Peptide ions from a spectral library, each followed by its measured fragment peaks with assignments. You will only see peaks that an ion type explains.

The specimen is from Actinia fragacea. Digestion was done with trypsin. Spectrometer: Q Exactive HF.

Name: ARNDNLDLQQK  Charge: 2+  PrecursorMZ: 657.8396
- 799.367	100 (b7)
- 1040.509	55 (b9)
- 912.450	43 (b8)
- 129.102	34 (y1-H2O)
- 258.144	32 (y2-NH3)
- 147.112	29 (y1)
- 649.326	27 (precursor-NH3^2)
- 101.071	22 (Q immonium)
- 275.170	22 (y2)
- 257.160	17 (y2-H2O)
- 516.313	16 (y4)
- 457.212	16 (b4)
- 1168.575	14 (b10)
- 130.086	13 (y1-NH3)
- 1012.512	12 (a9)
- 386.203	11 (y3-NH3)
- 400.187	10 (b7^2)
- 385.218	9 (y3-H2O)
- 684.338	8 (b6)
- 571.256	8 (b5)
- 631.340	7 (y5)
- 242.150	7 (internal-LQ)
- 456.729	7 (b8^2)
- 211.118	7 (b2-NH3)
- 1140.568	6 (a10)
- 858.466	6 (y7)
- 403.229	4 (y3)
- 499.287	4 (y4-NH3)
- 448.217	4 (b8-NH3^2)
- 782.342	3 (b7-NH3)
- 520.761	3 (b9^2)
- 228.144	3 (b2)
- 112.087	3 (R-NH3 immonium)
- 257.123	2 (internal-QQ)
Match confidence: 99%

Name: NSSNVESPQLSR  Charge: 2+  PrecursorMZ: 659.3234
- 816.419	100 (y7)
- 687.377	63 (y6)
- 202.082	55 (b2)
- 600.345	46 (y5)
- 1029.529	43 (y9)
- 915.487	36 (y8)
- 1116.556	23 (y10)
- 175.119	23 (y1)
- 271.103	19 (b3-H2O)
- 174.087	18 (a2)
- 502.223	18 (b5)
- 201.123	16 (internal-LS)
- 262.150	16 (y2)
- 102.055	15 (E immonium)
- 173.128	12 (internal-LS-CO)
- 289.114	9 (b3)
- 385.147	9 (b4-H2O)
- 485.196	8 (b5-NH3)
- 214.118	8 (internal-NV)
- 186.123	8 (internal-NV-CO)
- 798.408	7 (y7-H2O)
- 403.156	7 (b4)
- 184.072	7 (b2-H2O)
Match confidence: 99%

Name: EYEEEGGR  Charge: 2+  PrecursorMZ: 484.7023
- 676.287	100 (y6)
- 547.245	97 (y5)
- 289.161	92 (y3)
- 265.118	80 (a2)
- 102.055	77 (a1)
- 418.203	72 (y4)
- 136.075	71 (Y immonium)
- 241.081	35 (internal-EE-H2O)
- 658.276	33 (y6-H2O)
- 275.102	32 (b2-H2O)
- 529.235	23 (y5-H2O)
- 175.119	23 (y1)
- 400.193	16 (y4-H2O)
- 259.091	16 (internal-EE)
- 293.112	12 (b2)
- 404.143	10 (b3-H2O)
- 232.140	10 (y2)
- 158.092	9 (y1-NH3)
- 112.087	8 (R-NH3 immonium)
- 839.350	7 (y7)
- 272.135	6 (y3-NH3)
- 231.098	4 (internal-EE-CO)
- 422.156	3 (b3)
- 215.114	3 (y2-NH3)
Match confidence: 99%

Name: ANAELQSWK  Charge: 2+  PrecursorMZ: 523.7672
- 186.087	100 (b2)
- 661.364	72 (y5)
- 861.444	68 (y7)
- 420.223	59 (y3)
- 790.407	47 (y6)
- 169.060	44 (b2-NH3)
- 147.112	31 (y1)
- 333.191	28 (y2)
- 129.102	26 (y1-H2O)
- 548.281	24 (y4)
- 158.092	23 (a2)
- 257.124	23 (b3)
- 531.254	21 (y4-NH3)
- 369.139	20 (b4-NH3)
- 240.097	15 (b3-NH3)
- 130.086	14 (y1-NH3)
- 242.149	14 (internal-LQ)
- 530.270	13 (y4-H2O)
- 102.055	13 (E immonium)
- 772.397	11 (y6-H2O)
- 274.119	9 (internal-SW)
- 201.086	9 (internal-AE)
- 159.091	9 (W immonium)
- 246.125	9 (internal-SW-CO)
- 173.092	8 (internal-AE-CO)
- 329.181	7 (internal-LQS)
- 101.071	6 (Q immonium)
- 843.430	6 (y7-H2O)
- 386.166	6 (b4)
- 958.453	6 (y8-NH3)
- 243.133	4 (internal-EL)
- 216.097	4 (internal-QS)
- 402.209	4 (y3-H2O)
- 314.170	4 (internal-AEL)
- 371.191	4 (internal-ELQ)
Match confidence: 99%